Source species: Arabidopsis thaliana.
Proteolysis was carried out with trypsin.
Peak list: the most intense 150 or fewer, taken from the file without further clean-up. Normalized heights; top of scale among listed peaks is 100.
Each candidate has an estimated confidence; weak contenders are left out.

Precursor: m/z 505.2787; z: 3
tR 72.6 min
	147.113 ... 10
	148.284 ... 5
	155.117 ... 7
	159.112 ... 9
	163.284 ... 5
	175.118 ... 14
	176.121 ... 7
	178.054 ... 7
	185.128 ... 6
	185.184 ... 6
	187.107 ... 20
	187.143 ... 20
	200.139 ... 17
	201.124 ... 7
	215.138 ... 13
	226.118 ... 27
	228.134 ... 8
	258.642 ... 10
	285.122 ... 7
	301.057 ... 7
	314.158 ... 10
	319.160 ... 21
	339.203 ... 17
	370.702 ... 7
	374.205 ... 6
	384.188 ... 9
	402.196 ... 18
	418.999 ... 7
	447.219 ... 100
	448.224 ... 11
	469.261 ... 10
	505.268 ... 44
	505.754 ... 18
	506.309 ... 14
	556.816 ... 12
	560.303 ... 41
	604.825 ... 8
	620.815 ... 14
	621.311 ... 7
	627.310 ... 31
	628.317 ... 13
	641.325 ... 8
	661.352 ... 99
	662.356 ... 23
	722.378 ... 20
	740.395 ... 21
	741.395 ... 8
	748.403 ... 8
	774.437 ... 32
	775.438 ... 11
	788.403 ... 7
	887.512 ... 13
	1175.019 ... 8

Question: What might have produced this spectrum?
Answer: VSGSAPQLITIGAD[Carbamidomethyl]K, highly likely

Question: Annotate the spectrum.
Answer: 147.113 -> y1 | 159.112 -> a2 | 187.107 -> b2 | 187.143 -> internal IT-CO | 215.138 -> internal IT | 226.118 -> b3-H2O | 319.160 -> y2 | 339.203 -> internal PQL | 374.205 -> a5 | 384.188 -> b5-H2O | 402.196 -> b5 | 447.219 -> y4 | 448.224 -> y4 iso1 | 556.816 -> y10++ | 560.303 -> y5 | 627.310 -> b7 | 628.317 -> b7 iso1 | 661.352 -> y6 | 662.356 -> y6 iso1 | 722.378 -> b8-H2O | 740.395 -> b8 | 741.395 -> b8 iso1 | 774.437 -> y7 | 775.438 -> y7 iso1 | 887.512 -> y8

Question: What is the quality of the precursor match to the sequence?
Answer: Error in ppm: -0.3 (calculated m/z 505.2789).